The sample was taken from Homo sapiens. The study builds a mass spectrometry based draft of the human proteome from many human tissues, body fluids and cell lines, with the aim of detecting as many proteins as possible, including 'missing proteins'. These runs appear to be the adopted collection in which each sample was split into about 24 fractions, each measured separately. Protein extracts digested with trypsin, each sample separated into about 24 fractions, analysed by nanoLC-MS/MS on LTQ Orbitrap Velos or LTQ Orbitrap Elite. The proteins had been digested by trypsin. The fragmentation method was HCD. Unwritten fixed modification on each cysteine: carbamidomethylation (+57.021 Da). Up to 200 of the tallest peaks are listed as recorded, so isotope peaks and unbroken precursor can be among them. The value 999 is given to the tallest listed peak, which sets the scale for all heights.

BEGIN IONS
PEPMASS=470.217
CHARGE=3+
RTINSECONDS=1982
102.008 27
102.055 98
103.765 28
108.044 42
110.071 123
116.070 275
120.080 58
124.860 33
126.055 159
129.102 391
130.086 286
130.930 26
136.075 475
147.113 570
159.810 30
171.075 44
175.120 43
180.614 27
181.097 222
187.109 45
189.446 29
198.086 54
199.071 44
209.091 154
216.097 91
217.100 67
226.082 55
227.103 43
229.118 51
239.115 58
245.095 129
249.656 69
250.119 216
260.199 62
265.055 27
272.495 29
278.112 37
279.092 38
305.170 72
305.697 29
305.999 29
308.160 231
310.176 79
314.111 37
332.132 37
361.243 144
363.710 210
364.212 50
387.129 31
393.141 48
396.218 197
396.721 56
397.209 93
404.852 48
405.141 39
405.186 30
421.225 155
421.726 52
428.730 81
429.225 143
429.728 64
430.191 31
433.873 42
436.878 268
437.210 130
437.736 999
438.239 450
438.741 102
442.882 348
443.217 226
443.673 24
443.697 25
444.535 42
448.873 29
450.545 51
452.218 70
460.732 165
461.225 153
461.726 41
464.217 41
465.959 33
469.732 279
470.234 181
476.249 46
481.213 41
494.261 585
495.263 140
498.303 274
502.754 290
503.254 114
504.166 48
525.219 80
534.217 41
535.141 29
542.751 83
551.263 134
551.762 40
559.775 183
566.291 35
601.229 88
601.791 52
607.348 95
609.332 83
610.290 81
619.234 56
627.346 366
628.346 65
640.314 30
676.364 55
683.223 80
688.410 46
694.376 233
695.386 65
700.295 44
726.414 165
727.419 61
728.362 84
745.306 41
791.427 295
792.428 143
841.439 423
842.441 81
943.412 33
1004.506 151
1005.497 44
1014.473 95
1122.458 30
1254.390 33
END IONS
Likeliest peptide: [Acetyl]-M[Oxidation]TNYDVEHTIK
Match confidence: 99%
Modified residues: acetylation on the N-terminus and oxidation on M1
Elemental formula: C60H93N15O22S
Calculated mass: 1407.6340 Da
Intensity explained: 37%
Backbone bonds with an ion: 10 of 10
Precursor neutral mass: 1407.629 Da
Annotated peaks: y1+ +K (147.113) | y2+ +I (260.199) | y3+ +T (361.243) | y4+ +H (498.303) | y4++ (249.656) | y5+ +E (627.346) | y6+ +V (726.414) | y6++ (363.710) | y7+ +D (841.439) | y7++ (421.225) | y8+ +Y (1004.506) | y8++ (502.754) | y9++ +N (559.775) | y10++ +T (610.290) | b3+ +[Acetyl]-M[Oxidation]TN (405.141) | b5+ +YD (683.223) | y1-H2O+ (129.102) | y1-NH3+ (130.086) | y5-H2O+ (609.332) | y5-H2O++ (305.170) | y9-NH3++ (551.263) | y10-NH3++ (601.791) | b2-CH4SO+ (227.103) | b3-H2O+ (387.129) | b5-CH4SO+ (619.234) | prec-H2O+++ (464.217) | internal-NYD (393.141) | E immonium (102.055) | H immonium (110.071) | Y immonium (136.075) | y6++ isotope (364.212) | y7++ isotope (421.726) | y8++ isotope (503.254) | y9-NH3++ isotope (551.762) | y5+ isotope (628.346) | y6+ isotope (727.419) | y7+ isotope (842.441)